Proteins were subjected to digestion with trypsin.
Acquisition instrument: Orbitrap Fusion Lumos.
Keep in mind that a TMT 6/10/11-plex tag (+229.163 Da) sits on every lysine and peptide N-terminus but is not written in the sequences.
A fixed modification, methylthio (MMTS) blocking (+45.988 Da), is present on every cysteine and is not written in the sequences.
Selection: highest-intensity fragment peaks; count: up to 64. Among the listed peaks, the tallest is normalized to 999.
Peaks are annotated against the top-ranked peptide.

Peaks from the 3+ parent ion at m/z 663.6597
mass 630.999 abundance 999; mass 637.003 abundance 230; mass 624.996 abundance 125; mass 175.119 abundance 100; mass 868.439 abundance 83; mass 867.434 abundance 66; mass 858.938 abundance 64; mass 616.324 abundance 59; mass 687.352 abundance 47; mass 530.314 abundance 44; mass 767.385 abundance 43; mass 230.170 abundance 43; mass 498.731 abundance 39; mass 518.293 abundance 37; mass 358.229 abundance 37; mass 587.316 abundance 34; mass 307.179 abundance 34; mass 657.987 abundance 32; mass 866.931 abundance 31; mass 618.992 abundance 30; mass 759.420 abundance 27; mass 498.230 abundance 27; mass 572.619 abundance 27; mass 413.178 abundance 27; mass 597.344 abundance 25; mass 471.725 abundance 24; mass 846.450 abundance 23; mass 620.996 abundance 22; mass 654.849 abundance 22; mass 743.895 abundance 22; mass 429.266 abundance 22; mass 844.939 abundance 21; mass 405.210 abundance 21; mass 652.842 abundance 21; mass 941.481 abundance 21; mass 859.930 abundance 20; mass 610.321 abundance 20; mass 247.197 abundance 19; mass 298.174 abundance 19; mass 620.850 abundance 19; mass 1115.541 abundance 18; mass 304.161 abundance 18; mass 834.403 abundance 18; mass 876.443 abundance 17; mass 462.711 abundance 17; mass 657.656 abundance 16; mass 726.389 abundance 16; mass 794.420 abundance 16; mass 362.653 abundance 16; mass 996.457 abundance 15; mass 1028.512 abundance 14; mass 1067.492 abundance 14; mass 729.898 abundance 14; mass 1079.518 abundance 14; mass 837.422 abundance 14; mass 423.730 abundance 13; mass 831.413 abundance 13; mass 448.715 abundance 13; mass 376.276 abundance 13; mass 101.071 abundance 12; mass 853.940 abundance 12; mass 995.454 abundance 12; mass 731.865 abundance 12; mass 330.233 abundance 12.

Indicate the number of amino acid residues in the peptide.
15 residues long.

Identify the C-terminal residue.
Arginine [R].

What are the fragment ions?
101.071 -> imm. Q, 175.119 -> y(1), 230.170 -> whole tag, 304.161 -> y(2), 330.233 -> a(1), 358.229 -> b(1), 405.210 -> y(3), 429.266 -> b(2), 518.293 -> y(4), 530.314 -> b(3), 587.316 -> y(5)-H3PO4, 630.999 -> precursor-H3PO4+++, 652.842 -> b(10)++, 657.656 -> precursor-H2O+++, 657.987 -> precursor-NH3+++, 687.352 -> b(11)-H3PO4++, 731.865 -> y(13)-H3PO4++, 743.895 -> b(12)-H3PO4++, 759.420 -> b(5), 767.385 -> y(14)-H3PO4++, 794.420 -> b(13)-H3PO4++, 834.403 -> b(13)-H2O++, 846.450 -> b(6), 858.938 -> b(14)-H3PO4++

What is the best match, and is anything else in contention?
QATTQSSSQRS[Phospho]LTER [0.95]

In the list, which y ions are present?
y1, y2, y3 and y4.

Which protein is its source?
Myomesin 2 (Myom2, Q14BI5), residues 37 to 51.

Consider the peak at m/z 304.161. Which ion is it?
Peak m/z 304.161 -> y(2): the last 2 residues (ER), charge 1+.